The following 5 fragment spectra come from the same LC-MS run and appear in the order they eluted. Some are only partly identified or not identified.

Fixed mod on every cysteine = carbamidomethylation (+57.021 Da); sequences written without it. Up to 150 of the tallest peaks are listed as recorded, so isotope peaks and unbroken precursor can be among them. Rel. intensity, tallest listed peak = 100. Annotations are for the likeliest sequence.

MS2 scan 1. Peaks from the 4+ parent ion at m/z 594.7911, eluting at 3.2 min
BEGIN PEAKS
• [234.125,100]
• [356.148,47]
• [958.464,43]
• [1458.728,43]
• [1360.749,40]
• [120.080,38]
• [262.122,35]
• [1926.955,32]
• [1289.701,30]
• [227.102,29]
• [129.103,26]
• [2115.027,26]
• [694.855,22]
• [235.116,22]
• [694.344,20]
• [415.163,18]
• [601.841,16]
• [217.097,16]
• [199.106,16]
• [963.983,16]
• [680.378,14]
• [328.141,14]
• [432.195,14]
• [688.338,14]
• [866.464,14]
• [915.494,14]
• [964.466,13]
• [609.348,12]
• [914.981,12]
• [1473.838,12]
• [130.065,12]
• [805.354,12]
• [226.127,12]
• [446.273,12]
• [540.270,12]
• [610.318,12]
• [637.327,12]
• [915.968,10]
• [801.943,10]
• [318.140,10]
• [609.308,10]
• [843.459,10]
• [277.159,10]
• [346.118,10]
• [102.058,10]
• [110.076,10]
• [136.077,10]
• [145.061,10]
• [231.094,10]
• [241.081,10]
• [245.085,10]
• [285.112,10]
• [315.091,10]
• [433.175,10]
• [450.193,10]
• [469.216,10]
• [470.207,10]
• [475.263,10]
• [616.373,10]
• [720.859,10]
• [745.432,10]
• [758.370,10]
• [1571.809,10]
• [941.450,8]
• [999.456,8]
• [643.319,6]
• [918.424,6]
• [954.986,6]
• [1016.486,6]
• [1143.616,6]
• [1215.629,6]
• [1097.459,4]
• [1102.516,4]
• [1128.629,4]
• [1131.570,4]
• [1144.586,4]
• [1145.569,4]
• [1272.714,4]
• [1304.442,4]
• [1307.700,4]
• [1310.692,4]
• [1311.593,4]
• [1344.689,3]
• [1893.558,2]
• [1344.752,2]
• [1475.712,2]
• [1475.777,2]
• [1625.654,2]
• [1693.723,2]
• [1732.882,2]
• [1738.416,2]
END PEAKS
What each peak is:
- y12(2+), 694.34
- y13, 1458.73
- y14, 1571.81
- y17, 1926.96
- y17(2+), 963.98
- y19, 2115.03
- y20(2+), 1131.57
- b2, 262.12
- b4, 450.19
- b7, 805.35
- b8, 918.42
- y1-H2O, 129.10
- y6-NH3, 745.43
- y11-H3PO4(2+), 601.84
- y12-H3PO4, 1289.70
- y13-H3PO4, 1360.75
- y13-H2O(2+), 720.86
- y14-H3PO4, 1473.84
- y15-H3PO4(2+), 801.94
- y16-H3PO4(2+), 866.46
- y17-H3PO4(2+), 914.98
- y17-H2O(2+), 954.99
- b4-H2O, 432.20
- b4-NH3, 433.18
- b16-H2O, 1693.72
- a2, 234.13
- internal SG, 145.06
- internal PE, 227.10
- internal PEE, 356.15
- internal PEEIA, 540.27
- imm F, 120.08
Leading candidate: NFSTPEEIASGT(ph)SGRPRSFKK, 30% or NFSTPEEIASGTS(ph)GRPRSFKK, 30% or NFSTPEEIASGTSGRPRS(ph)FKK, 25%
Too few site-determining ions to place the modification firmly.

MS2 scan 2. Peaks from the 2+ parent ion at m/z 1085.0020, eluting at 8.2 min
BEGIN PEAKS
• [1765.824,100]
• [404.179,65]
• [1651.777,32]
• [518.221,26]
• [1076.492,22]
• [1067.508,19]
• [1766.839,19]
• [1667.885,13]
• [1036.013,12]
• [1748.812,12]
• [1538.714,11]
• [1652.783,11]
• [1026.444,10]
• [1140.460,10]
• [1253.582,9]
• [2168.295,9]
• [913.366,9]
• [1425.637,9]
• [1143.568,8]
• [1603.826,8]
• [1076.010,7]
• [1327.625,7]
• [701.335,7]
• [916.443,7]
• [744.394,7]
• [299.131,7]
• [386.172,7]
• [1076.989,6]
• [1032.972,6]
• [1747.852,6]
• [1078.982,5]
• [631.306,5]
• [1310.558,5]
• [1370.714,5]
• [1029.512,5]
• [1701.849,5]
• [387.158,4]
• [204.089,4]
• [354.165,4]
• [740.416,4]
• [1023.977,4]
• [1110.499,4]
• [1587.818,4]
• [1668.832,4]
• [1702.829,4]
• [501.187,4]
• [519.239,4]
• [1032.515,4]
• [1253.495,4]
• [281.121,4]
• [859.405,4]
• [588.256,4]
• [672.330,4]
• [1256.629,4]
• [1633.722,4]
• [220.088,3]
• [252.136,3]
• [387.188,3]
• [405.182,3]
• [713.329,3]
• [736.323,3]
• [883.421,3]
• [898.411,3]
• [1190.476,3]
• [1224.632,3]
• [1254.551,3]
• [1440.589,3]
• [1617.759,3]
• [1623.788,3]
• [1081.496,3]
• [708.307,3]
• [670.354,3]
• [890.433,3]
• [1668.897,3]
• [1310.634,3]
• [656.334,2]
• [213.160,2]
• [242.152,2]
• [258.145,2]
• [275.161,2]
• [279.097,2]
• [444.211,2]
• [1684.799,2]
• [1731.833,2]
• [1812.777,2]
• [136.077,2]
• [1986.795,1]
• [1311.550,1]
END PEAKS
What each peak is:
- y4, 404.18
- y5, 518.22
- y6, 631.31
- y7, 744.39
- y8, 859.41
- y9, 916.44
- y10, 1029.51
- y11, 1143.57
- y12, 1256.63
- y13, 1370.71
- b4, 519.24
- b7, 913.37
- b8, 1026.44
- b10, 1253.58
- b12, 1425.64
- b12(2+), 713.33
- b13, 1538.71
- b14, 1651.78
- b15, 1765.82
- b15(2+), 883.42
- y4-H2O, 386.17
- y4-NH3, 387.16
- y5-NH3, 501.19
- y9-H2O, 898.41
- y15-NH3, 1633.72
- b3-H2O, 387.19
- b5-H3PO4, 588.26
- b6-H3PO4, 701.34
- b12-H3PO4, 1327.63
- b15-H3PO4, 1667.89
- b15-CH4SO, 1701.85
- b15-H2O, 1747.85
- b15-NH3, 1748.81
- b18-NH3(2+), 1023.98
- a14, 1623.79
- precursor-H3PO4(2+), 1036.01
- precursor-H2O(2+), 1076.01
- precursor-NH3(2+), 1076.49
- y4+i, 405.18
- precursor-NH3(2+)+i, 1076.99
- b14+i, 1652.78
- b15-H3PO4+i, 1668.90
- b15+i, 1766.84
Leading candidate: TM(ox)RNS(ph)LNLNLGDILNPSNS, 75% or T(ph)M(ox)RNSLNLNLGDILNPSNS, 20%
Too few site-determining ions to place the modification firmly.

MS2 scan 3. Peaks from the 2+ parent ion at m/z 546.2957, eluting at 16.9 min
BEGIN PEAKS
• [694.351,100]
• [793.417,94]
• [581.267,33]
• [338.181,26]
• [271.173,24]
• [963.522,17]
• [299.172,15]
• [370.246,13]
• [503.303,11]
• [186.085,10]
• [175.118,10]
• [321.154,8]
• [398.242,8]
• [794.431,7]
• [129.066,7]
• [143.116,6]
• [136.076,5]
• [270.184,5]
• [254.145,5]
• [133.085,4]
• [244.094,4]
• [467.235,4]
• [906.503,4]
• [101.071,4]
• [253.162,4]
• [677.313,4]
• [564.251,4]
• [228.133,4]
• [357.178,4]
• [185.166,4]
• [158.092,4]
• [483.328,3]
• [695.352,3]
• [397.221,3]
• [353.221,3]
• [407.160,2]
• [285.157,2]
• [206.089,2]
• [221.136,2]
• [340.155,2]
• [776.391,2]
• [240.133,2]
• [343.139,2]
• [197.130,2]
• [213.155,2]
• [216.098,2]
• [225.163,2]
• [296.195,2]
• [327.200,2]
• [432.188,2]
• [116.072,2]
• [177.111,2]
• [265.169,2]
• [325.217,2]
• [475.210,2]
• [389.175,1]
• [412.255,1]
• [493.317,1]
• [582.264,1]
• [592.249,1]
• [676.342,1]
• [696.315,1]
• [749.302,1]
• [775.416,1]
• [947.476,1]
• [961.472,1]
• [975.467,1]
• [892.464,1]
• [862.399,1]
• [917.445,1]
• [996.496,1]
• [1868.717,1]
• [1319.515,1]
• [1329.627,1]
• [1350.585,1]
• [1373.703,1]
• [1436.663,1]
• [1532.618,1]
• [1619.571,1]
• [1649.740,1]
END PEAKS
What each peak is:
- y1, 175.12
- y2, 338.18
- y4, 581.27
- y5, 694.35
- y6, 793.42
- y7, 906.50
- y8, 963.52
- b2, 129.07
- b3, 186.09
- b4, 299.17
- b5, 398.24
- y2-NH3, 321.15
- y5-H2O, 676.34
- y6-H2O, 775.42
- y6-NH3, 776.39
- b6-H2O, 493.32
- a2, 101.07
- a3, 158.09
- a4, 271.17
- a5, 370.25
- internal NE-CO, 216.10
- internal LN, 228.13
- internal NE, 244.09
- internal VLN, 327.20
- internal LNE, 357.18
- imm Y, 136.08
- y5+i, 695.35
Leading candidate: GAGLVLNEYR, 99%

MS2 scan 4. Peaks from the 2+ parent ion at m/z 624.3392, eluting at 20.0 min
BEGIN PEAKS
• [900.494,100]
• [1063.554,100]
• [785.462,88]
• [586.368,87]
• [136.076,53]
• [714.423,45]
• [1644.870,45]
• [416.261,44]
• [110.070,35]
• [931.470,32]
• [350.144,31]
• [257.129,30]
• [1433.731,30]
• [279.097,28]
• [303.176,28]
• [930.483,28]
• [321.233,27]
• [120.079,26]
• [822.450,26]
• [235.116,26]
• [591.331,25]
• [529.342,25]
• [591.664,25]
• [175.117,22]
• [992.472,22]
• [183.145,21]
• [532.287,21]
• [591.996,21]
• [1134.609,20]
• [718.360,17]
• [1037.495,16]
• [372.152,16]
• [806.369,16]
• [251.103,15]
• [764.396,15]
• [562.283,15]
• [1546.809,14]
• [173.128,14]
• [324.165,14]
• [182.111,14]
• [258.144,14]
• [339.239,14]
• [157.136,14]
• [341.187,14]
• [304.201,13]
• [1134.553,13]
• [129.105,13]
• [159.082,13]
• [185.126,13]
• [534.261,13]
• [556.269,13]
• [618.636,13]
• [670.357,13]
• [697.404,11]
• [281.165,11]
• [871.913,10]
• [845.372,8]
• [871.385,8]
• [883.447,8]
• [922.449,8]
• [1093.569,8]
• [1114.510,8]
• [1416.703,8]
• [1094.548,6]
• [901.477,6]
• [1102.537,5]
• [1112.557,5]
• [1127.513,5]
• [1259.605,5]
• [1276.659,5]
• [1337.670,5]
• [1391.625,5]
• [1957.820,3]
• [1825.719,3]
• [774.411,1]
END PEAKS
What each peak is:
- y1, 175.12
- y2, 303.18
- y3, 416.26
- y4, 529.34
- y5, 586.37
- y6, 714.42
- y7, 785.46
- y8, 900.49
- y9, 1063.55
- y9(2+), 532.29
- y10, 1134.61
- b2, 185.13
- b5, 534.26
- y6-NH3, 697.40
- y8-NH3, 883.45
- a2, 157.14
- internal YD-CO, 251.10
- internal YD, 279.10
- internal DAQG, 372.15
- imm Y, 136.08
Leading candidate: LAYDAQGIIQR, 99%

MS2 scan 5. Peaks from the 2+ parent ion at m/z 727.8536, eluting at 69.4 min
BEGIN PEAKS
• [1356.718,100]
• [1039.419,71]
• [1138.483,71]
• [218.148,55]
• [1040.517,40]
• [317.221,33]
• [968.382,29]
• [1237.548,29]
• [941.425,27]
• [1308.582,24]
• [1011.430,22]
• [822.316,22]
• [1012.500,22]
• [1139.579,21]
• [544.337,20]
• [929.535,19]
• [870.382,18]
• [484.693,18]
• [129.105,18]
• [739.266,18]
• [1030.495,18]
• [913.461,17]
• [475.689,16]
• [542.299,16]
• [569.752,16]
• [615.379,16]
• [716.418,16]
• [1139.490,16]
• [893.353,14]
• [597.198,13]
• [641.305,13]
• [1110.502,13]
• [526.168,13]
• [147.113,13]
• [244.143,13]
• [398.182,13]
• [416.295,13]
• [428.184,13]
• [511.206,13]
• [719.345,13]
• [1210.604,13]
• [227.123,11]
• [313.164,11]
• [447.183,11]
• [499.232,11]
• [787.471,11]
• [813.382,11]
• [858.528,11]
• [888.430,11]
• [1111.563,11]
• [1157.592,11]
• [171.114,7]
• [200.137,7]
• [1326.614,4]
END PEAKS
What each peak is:
- y1, 147.11
- y2, 218.15
- y3, 317.22
- y6, 544.34
- y7, 615.38
- y8, 716.42
- y9, 787.47
- y11, 929.54
- b2, 244.14
- b4, 526.17
- b5, 597.20
- b7, 739.27
- b10, 968.38
- b10(2+), 484.69
- b11, 1039.42
- b12, 1138.48
- b12(2+), 569.75
- b13, 1237.55
- b14, 1308.58
- y2-H2O, 200.14
- b3-H3PO4, 313.16
- b4-H3PO4, 428.18
- b5-H3PO4, 499.23
- b7-H3PO4, 641.31
- b8-H2O, 822.32
- b9-H3PO4, 813.38
- b9-H2O, 893.35
- b9-H2O(2+), 447.18
- b10-H2O(2+), 475.69
- b11-H3PO4, 941.43
- b11-H2O(2+), 511.21
- b12-H3PO4, 1040.52
- b13-H3PO4, 1139.58
- b14-H3PO4, 1210.60
- precursor-NH3(2+), 719.35
- b12+i, 1139.49
Leading candidate: SRS(ph)DAAATAGAVVAK, 98%

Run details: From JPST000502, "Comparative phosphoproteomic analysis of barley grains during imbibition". The study asks how after-ripening, which reduces grain dormancy, changes phosphosignaling in barley embryos during water imbibition. Freshly harvested and after-ripened half-grains were imbibed for 0, 1, 3 and 10 h, and the phosphoproteomes of the dissected embryos were compared. The protein sample was treated with trypsin for digestion. Instrument for these spectra: TripleTOF 5600.